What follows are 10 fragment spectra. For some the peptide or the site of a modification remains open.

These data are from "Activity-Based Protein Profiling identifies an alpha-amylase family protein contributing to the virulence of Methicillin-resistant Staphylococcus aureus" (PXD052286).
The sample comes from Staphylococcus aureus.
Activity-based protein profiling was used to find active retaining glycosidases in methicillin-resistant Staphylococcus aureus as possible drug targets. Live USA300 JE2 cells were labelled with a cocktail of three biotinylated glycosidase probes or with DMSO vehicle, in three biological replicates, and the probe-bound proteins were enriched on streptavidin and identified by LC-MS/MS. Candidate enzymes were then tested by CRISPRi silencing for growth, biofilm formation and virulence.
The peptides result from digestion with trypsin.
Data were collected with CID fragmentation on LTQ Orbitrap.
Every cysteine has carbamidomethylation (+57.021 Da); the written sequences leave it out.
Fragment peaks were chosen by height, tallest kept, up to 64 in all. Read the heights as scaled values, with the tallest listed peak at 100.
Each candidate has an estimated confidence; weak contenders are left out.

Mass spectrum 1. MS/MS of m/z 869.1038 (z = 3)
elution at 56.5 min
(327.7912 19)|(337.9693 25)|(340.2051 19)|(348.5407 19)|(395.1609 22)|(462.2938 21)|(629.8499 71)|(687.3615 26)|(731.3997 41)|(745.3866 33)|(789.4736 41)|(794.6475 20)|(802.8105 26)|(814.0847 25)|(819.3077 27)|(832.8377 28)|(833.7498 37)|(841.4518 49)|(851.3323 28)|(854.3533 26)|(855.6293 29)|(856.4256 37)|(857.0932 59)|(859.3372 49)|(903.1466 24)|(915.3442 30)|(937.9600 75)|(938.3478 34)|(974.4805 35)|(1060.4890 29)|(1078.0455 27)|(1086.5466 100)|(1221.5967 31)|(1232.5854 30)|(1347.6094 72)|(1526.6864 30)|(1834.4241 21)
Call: FLILDEPTN(deam)GMDPDGSIDVLTTIK
Confidence in the match: weak, 55%
Lower-ranked matches: none
Annotated peaks:
462.29 y4
629.85 y12^2+
687.36 y13^2+
731.40 b6
789.47 y7
937.96 y18^2+
1232.59 b11
1347.61 b12

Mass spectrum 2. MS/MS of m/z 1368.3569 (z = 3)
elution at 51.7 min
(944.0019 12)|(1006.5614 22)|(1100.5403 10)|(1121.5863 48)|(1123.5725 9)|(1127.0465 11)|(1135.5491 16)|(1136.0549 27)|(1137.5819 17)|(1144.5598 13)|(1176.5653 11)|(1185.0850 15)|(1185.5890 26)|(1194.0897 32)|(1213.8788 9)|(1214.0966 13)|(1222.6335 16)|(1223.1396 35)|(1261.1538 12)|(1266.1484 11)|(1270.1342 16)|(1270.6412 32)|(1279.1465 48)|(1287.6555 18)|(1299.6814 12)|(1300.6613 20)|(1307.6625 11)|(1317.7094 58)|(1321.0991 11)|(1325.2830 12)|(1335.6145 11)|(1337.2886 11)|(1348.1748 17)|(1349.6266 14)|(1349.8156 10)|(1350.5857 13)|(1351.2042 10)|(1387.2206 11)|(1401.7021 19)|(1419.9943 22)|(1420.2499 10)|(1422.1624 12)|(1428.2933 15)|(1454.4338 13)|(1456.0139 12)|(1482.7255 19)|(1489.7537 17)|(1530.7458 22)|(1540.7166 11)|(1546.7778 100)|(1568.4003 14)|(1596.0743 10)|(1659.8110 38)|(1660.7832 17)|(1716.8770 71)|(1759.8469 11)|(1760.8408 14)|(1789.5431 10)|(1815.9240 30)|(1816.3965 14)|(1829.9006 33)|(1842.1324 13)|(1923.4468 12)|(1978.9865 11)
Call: SGTLTYEAVHQLTEEGIGQTTAVGIGGDPVN(deam)GTNFIDVLK
Confidence in the match: strong, 90%
Lower-ranked matches: none
Annotated peaks:
944.00 y19^2+
1006.56 y9
1100.54 b21-NH3^2+
1121.59 y10
1135.55 b22-H2O^2+
1136.05 b22-NH3^2+
1137.58 y23^2+
1144.56 b22^2+
1185.09 b23-H2O^2+
1185.59 b23-NH3^2+
1194.09 b23^2+
1214.10 b24-NH3^2+
1222.63 y25^2+
1223.14 y25^2+ 13C
1270.13 b25-H2O^2+
1270.64 b25-NH3^2+
1279.15 b25^2+
1299.68 y12-H2O
1300.66 b12
1307.66 b26^2+
1317.71 y12
1401.70 b13
1482.73 b30-H2O^2+
1489.75 y14
1530.75 b14
1546.78 y15
1659.81 b15
1716.88 y17
1815.92 y18
1829.90 b17
1978.99 b39^2+

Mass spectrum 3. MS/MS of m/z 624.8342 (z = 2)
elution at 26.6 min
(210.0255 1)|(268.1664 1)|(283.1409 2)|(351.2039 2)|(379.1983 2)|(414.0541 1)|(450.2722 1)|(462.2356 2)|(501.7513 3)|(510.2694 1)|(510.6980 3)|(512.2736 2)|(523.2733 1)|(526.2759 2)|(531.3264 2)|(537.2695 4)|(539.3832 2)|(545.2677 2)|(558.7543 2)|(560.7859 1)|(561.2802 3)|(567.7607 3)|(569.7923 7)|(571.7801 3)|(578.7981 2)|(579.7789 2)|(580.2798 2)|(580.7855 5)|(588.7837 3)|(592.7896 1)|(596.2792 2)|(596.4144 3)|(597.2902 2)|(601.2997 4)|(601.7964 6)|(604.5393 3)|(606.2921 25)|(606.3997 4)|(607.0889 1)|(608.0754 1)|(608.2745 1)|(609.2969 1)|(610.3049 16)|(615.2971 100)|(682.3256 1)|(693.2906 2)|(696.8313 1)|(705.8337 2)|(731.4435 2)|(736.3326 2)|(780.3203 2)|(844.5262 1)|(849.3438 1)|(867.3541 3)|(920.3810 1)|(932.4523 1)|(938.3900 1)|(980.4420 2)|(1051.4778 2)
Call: EM(ox)GALTVGVVTR
Confidence in the match: weak, 45%
Lower-ranked matches: none
Annotated peaks:
531.33 y5
731.44 y7
844.53 y8

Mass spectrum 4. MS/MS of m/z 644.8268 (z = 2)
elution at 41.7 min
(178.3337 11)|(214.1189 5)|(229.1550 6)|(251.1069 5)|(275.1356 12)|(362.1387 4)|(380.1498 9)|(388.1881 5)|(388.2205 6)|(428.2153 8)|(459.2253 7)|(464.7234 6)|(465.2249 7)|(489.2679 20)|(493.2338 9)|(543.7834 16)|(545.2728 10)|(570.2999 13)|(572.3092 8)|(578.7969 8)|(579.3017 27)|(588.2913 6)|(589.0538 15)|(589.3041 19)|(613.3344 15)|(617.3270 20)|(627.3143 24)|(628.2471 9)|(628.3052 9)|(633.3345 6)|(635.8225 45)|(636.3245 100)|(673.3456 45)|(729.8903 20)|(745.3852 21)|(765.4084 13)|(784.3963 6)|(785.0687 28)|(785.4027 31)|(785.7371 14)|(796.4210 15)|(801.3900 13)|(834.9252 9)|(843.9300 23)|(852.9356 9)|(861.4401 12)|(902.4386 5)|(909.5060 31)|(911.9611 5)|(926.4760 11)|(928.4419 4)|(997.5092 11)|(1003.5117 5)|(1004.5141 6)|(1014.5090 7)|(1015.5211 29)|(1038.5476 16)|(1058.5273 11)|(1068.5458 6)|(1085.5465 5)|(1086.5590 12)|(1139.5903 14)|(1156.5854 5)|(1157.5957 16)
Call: AVAGEGPTLIETM
Confidence in the match: moderate, 80%
Lower-ranked matches: none
Annotated peaks:
251.11 y2
362.14 y3-H2O
380.15 y3
428.22 b5
493.23 y4
635.82 p-H2O^2+
796.42 b9
861.44 y8
909.51 b10
1038.55 b11
1139.59 b12

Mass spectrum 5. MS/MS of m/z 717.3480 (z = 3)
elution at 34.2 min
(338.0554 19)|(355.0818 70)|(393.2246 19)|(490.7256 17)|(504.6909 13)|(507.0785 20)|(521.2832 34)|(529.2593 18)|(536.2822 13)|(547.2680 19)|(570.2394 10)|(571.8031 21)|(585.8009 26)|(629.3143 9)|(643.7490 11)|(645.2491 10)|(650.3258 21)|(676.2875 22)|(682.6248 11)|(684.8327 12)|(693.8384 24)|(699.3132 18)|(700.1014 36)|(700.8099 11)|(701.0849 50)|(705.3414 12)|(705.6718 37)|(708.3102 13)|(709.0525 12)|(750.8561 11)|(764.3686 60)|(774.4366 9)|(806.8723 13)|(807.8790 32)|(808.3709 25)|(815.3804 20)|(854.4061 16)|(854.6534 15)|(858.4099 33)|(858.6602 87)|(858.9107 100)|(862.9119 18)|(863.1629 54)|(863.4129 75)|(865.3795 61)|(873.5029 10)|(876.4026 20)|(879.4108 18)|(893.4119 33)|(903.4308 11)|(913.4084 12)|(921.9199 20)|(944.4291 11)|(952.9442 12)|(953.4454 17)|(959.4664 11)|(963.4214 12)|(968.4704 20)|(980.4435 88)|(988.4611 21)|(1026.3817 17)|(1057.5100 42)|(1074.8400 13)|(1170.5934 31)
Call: VDAIHPGYGFLSENEQFAR
Confidence in the match: very strong, 99%
Lower-ranked matches: none
Annotated peaks:
393.22 y3
490.73 y8^2+
521.28 y4
529.26 b10^2+
536.28 b5
547.27 y9^2+
585.80 b11^2+
629.31 b12^2+
650.33 y5
684.83 b13-H2O^2+
693.84 b13^2+
750.86 b14^2+
764.37 y6
806.87 b15-NH3^2+
807.88 y14^2+
815.38 b15^2+
876.40 y15^2+
879.41 b16^2+
893.41 y7
944.43 b17-NH3^2+
952.94 b17^2+
953.45 b17^2+ 13C
959.47 y17-H2O^2+
963.42 y8-NH3
968.47 y17^2+
980.44 y8
988.46 b18^2+
1057.51 b10
1170.59 b11

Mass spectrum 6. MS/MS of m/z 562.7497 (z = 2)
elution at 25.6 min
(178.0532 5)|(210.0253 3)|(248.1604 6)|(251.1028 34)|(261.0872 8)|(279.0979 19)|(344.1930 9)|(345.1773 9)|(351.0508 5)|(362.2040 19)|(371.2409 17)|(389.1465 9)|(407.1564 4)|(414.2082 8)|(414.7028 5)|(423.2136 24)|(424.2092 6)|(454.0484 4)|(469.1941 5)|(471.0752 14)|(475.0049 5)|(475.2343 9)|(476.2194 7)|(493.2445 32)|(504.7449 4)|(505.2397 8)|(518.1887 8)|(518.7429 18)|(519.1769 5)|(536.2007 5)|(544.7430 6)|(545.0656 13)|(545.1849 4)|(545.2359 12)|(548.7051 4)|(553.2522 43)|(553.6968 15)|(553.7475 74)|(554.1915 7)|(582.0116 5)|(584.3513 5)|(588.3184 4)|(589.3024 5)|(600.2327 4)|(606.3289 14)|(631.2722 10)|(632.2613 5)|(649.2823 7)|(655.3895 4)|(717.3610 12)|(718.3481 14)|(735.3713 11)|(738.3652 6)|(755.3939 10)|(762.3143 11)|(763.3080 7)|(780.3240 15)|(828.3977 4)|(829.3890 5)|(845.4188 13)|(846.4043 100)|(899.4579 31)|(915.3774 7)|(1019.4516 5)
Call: DYQ(-nh3)ELMNTK
Confidence in the match: very weak, 25%
Lower-ranked matches: DYQELMN(-nh3)TK (very weak, 10%)
Annotated peaks for the first candidate:
248.16 y2
251.10 a2
261.09 b2-H2O
279.10 b2
344.19 y3-H2O
345.18 y3-NH3
362.20 y3
414.70 y7-H2O^2+
475.23 y4-H2O
476.22 y4-NH3
493.24 y4
505.24 y8^2+
519.18 b4
553.75 p-H2O^2+
588.32 y5-H2O
589.30 y5-NH3
606.33 y5
632.26 b5
717.36 y6-H2O
718.35 y6-NH3
735.37 y6
828.40 y7-H2O
846.40 y7

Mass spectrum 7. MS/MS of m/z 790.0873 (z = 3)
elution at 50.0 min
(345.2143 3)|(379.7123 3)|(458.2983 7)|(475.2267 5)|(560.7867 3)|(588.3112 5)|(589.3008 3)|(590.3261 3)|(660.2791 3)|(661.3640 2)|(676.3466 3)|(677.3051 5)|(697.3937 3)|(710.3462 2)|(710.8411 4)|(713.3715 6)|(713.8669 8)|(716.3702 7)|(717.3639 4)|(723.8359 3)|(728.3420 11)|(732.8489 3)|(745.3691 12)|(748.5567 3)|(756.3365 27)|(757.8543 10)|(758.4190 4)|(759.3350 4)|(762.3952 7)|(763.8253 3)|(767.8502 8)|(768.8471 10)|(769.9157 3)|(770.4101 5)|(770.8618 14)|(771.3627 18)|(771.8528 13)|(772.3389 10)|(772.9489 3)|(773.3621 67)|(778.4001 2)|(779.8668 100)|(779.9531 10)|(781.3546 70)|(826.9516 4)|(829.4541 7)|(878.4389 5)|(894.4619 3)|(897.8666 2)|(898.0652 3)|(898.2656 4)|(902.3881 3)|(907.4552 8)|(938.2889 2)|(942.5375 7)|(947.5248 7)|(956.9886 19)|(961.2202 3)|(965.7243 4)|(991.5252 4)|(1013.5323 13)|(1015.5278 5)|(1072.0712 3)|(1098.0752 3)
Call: NQILN(deam)LTTDNANILLQIDNAR
Confidence in the match: very weak, 25%
Lower-ranked matches: N(deam)QILNLTTDNANILLQIDNAR (very weak, 20%); NQILNLTTDN(deam)ANILLQIDNAR (very weak, 20%); NQILNLTTDNAN(deam)ILLQIDNAR (very weak, 15%)
Annotated peaks for the first candidate:
475.23 y4
588.31 y5
697.39 b6
716.37 y6
829.45 y7
942.54 y8

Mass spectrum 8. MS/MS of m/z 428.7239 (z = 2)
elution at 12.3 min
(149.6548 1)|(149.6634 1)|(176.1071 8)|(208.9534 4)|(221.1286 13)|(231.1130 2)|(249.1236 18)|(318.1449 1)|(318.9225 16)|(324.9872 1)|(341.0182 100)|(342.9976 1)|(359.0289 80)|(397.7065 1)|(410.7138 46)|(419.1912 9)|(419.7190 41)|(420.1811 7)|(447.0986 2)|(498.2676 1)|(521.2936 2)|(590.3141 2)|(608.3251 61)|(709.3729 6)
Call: FTSSSSIK
Confidence in the match: strong, 85%
Lower-ranked matches: none
Annotated peaks:
221.13 a2
231.11 b2-H2O
249.12 b2
318.14 b3-H2O
419.72 p-H2O^2+
521.29 y5
590.31 y6-H2O
608.33 y6
709.37 y7

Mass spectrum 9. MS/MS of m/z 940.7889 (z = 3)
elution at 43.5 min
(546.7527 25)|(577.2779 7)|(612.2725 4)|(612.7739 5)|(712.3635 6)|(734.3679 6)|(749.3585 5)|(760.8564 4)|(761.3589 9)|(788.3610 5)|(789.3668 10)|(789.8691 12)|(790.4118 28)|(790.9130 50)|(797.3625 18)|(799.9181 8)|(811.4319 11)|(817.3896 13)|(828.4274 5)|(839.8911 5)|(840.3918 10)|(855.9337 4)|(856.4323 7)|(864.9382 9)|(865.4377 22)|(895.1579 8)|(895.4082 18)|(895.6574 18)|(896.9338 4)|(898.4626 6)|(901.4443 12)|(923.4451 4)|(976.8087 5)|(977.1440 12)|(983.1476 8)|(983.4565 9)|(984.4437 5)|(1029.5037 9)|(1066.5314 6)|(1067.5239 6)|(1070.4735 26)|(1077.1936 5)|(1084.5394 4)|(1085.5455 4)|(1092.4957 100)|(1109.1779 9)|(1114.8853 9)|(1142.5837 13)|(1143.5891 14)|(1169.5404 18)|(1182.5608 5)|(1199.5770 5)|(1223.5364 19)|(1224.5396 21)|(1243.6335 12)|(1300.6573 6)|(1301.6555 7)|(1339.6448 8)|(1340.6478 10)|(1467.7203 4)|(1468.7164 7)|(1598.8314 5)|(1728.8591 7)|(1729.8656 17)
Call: IGMGVSGGEIGALTGPSLMPGGQEEAYNK
Confidence in the match: strong, 90%
Lower-ranked matches: none
Annotated peaks:
546.75 y10^2+
612.27 y11^2+
612.77 y11^2+ 13C
760.86 y14^2+
788.36 b9
789.37 y15^2+
789.87 y15^2+ 13C
839.89 y16^2+
840.39 y16^2+ 13C
901.44 b10
923.45 y18-NH3^2+
1029.50 b12
1092.50 y10
1142.58 b13
1143.59 b13 13C
1223.54 y11
1224.54 y11 13C
1243.63 b14
1300.66 b15
1301.66 b15 13C
1728.86 b19

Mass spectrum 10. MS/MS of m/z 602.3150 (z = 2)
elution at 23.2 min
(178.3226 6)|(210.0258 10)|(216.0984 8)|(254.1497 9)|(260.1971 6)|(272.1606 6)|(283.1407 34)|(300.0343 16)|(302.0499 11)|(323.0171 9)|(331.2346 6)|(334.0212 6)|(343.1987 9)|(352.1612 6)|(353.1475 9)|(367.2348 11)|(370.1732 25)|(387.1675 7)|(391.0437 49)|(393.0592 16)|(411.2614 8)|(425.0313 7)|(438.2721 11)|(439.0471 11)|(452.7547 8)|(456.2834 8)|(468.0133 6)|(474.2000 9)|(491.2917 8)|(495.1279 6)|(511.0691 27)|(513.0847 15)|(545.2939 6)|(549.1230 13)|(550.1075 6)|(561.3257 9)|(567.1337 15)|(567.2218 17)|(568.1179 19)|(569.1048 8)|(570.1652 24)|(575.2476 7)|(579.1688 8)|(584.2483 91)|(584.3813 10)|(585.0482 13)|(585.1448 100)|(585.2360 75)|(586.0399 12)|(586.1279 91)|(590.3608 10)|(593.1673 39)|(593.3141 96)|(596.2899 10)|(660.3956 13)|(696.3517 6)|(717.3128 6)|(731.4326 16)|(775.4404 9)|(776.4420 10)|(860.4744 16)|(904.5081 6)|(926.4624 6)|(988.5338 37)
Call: NTGAEAVETALK
Confidence in the match: strong, 95%
Lower-ranked matches: none
Annotated peaks:
216.10 b2
260.20 y2
331.23 y3
545.29 y11^2+
561.33 y5
593.31 p-H2O^2+
660.40 y6
731.43 y7
860.47 y8
988.53 y10